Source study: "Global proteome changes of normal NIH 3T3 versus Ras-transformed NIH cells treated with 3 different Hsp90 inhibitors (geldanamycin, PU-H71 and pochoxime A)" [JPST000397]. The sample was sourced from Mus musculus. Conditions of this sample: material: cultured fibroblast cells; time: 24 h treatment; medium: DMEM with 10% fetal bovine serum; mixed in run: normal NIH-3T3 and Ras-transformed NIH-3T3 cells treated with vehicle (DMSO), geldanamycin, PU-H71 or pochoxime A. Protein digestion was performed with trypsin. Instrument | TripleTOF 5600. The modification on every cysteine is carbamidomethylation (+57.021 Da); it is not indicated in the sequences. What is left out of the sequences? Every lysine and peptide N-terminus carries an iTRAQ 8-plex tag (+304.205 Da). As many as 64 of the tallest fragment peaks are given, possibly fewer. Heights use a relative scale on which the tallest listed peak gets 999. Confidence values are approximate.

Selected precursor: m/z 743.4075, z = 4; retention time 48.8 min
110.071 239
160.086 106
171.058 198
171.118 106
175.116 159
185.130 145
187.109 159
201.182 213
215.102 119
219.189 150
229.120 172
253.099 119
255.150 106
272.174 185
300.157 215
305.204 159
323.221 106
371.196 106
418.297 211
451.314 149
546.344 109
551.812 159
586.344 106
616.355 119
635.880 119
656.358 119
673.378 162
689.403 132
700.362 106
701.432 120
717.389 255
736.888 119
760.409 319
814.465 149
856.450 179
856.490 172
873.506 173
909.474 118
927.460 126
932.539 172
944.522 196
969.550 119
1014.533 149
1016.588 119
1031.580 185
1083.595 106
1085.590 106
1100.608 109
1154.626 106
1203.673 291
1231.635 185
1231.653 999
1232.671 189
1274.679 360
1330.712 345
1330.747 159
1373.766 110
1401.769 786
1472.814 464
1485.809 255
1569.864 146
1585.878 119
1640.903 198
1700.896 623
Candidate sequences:
1. LQREEAAEVAALDVANIISSTGRPR: secure
Modified residues: only the fixed ones
Calculated monoisotopic mass: 2969.6201 Da
Explained intensity: 63%
Bonds covered: 16 of 24
Source protein: HIRA-interacting protein 3 (Hirip3, Q8BLH7)
Residues: 527-551
Taxon: Mus musculus
Residues whose order the peaks leave open: Q2-A6, V14-A15, N16-I17, T21-R23
Assignments: 175.116 = y1; 185.130 = internal-AL; 187.109 = internal-DV-CO; 215.102 = internal-DV; 229.120 = internal-EV; 255.150 = y2-NH3; 272.174 = y2; 300.157 = internal-AEV; 371.196 = internal-AAEV; 418.297 = b1; 551.812 = b7²⁺; 586.344 = y5; 656.358 = y6-NH3; 673.378 = y6; 760.409 = y7; 814.465 = b4-NH3; 856.450 = y8-NH3; 873.506 = y8; 969.550 = y9-NH3; 1014.533 = b6-NH3; 1031.580 = b6; 1083.595 = y10-NH3; 1085.590 = b7-NH3; 1100.608 = y10; 1154.626 = y11-NH3; 1231.653 = b8; 1330.712 = b9; 1373.766 = a10; 1401.769 = b10; 1472.814 = b11; 1485.809 = p²⁺; 1569.864 = y15; 1585.878 = b12; 1640.903 = y16; 1700.896 = b13